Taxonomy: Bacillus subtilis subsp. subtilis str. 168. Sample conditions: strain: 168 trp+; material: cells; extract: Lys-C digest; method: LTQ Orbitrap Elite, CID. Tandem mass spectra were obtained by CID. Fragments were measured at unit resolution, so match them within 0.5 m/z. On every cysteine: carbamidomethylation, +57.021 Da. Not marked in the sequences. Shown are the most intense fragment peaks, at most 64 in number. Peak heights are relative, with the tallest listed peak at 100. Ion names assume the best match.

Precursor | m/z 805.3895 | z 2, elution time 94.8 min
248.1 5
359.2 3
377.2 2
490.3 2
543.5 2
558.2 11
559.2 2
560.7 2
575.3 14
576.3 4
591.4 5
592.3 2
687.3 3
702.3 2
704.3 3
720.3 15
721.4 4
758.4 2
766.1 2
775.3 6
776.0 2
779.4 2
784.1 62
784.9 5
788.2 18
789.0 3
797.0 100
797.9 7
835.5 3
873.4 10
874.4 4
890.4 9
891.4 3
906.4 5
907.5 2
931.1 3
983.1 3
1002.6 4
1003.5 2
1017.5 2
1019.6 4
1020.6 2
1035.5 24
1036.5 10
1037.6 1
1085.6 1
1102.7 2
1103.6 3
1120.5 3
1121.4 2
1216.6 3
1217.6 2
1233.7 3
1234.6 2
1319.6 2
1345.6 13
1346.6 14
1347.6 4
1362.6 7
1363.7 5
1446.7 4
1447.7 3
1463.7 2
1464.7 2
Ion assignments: 248.1 = y2 +TK | 377.2 = y3 +E | 490.3 = y4 +L | 591.4 = y5 +T | 720.3 = y6 +E | 835.5 = y7 +D | 906.4 = y8 +A | 1035.5 = y9 +E | 575.3 = b4 | 704.3 = b5 +E | 775.3 = b6 +A | 890.4 = b7 +D | 1019.6 = b8 +E | 1120.5 = b9 +T | 1233.7 = b10 +L | 1362.6 = b11 +E | 1463.7 = b12 +T | 359.2 = y3-H2O | 702.3 = y6-H2O | 1017.5 = y9-H2O | 558.2 = b4-NH3 | 687.3 = b5-NH3 | 758.4 = b6-NH3 | 873.4 = b7-NH3 | 1002.6 = b8-NH3 | 1103.6 = b9-NH3 | 1216.6 = b10-NH3 | 1345.6 = b11-NH3 | 1446.7 = b12-NH3 | 559.2 = b4-NH3 13C | 576.3 = b4 13C | 592.3 = y5 13C | 721.4 = y6 13C | 874.4 = b7-NH3 13C | 891.4 = b7 13C | 907.5 = y8 13C | 1003.5 = b8-NH3 13C | 1020.6 = b8 13C | 1036.5 = y9 13C | 1121.4 = b9 13C | 1217.6 = b10-NH3 13C | 1234.6 = b10 13C | 1363.7 = b11 13C | 1447.7 = b12-NH3 13C
Possible sequences:
1) [Carbamyl]-RLFDEADETLETK: 85%
2) none of these: 15%
Formula: C68H108N18O27; Explained intensity: 48%; Backbone bonds with an ion: 9 of 12; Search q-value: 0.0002; From protein: Malonyl CoA-acyl carrier protein transacylase (fabD, P71019); Position in protein: 31-43; Organism: Bacillus subtilis; Precursor neutral mass: 1608.764 Da